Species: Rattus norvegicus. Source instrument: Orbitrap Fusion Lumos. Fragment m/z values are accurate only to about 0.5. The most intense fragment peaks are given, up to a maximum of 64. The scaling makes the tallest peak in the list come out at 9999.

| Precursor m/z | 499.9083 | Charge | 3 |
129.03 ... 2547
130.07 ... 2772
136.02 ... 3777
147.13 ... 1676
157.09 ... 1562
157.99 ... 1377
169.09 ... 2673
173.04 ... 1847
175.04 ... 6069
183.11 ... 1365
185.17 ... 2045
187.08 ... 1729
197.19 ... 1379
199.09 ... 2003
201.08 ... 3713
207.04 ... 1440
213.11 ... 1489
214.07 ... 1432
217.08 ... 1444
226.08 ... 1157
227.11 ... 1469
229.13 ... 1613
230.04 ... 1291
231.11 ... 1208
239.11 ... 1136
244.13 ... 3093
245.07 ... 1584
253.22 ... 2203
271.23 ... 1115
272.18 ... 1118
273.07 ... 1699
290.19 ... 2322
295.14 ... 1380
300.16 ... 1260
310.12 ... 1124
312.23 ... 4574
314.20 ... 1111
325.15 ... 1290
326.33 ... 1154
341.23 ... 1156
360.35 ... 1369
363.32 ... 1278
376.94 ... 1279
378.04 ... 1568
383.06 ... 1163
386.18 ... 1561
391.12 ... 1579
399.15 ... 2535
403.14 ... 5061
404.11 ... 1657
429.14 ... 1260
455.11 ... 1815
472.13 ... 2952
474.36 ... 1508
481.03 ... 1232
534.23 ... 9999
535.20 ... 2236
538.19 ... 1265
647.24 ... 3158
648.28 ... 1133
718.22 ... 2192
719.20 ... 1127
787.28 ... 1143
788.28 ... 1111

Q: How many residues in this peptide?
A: Residue count: 12.

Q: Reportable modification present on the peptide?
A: Yes, the peptide carries oxidation on M1 and oxidation on M2.

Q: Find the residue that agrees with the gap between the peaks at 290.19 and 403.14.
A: The separation is 112.95, consistent with leucine or isoleucine (L/I) at residue mass 113.08.

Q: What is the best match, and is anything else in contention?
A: M(ox)M(ox)KDLEALMLDR
Match probability: 0.99

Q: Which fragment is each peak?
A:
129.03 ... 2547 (?)
130.07 ... 2772 (?)
136.02 ... 3777 (?)
147.13 ... 1676 (?)
157.09 ... 1562 (?)
157.99 ... 1377 (?)
169.09 ... 2673 (?)
173.04 ... 1847 (?)
175.04 ... 6069 (y1)
183.11 ... 1365 (?)
185.17 ... 2045 (?)
187.08 ... 1729 (?)
197.19 ... 1379 (?)
199.09 ... 2003 (?)
201.08 ... 3713 (?)
207.04 ... 1440 (?)
213.11 ... 1489 (?)
214.07 ... 1432 (?)
217.08 ... 1444 (?)
226.08 ... 1157 (?)
227.11 ... 1469 (?)
229.13 ... 1613 (?)
230.04 ... 1291 (?)
231.11 ... 1208 (?)
239.11 ... 1136 (?)
244.13 ... 3093 (?)
245.07 ... 1584 (?)
253.22 ... 2203 (?)
271.23 ... 1115 (?)
272.18 ... 1118 (?)
273.07 ... 1699 (y2-NH3)
290.19 ... 2322 (y2)
295.14 ... 1380 (?)
300.16 ... 1260 (?)
310.12 ... 1124 (?)
312.23 ... 4574 (?)
314.20 ... 1111 (?)
325.15 ... 1290 (?)
326.33 ... 1154 (?)
341.23 ... 1156 (?)
360.35 ... 1369 (?)
363.32 ... 1278 (?)
376.94 ... 1279 (?)
378.04 ... 1568 (?)
383.06 ... 1163 (?)
386.18 ... 1561 (y3-NH3)
391.12 ... 1579 (?)
399.15 ... 2535 (?)
403.14 ... 5061 (y3)
404.11 ... 1657 (y3 isotope)
429.14 ... 1260 (?)
455.11 ... 1815 (?)
472.13 ... 2952 (?)
474.36 ... 1508 (?)
481.03 ... 1232 (?)
534.23 ... 9999 (y4)
535.20 ... 2236 (y4 isotope)
538.19 ... 1265 (b4 or y9++)
647.24 ... 3158 (y5)
648.28 ... 1133 (y5 isotope)
718.22 ... 2192 (?)
719.20 ... 1127 (?)
787.28 ... 1143 (?)
788.28 ... 1111 (?)

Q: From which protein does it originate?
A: Phosphoglucomutase-1 (Pgm1, P38652), residues 441 to 452.

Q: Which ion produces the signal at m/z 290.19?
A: m/z 290.19 is assigned as y2, that is, the last 2 residues (DR), charge 1+.

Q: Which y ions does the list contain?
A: y1, y2, y3, y4 and y5.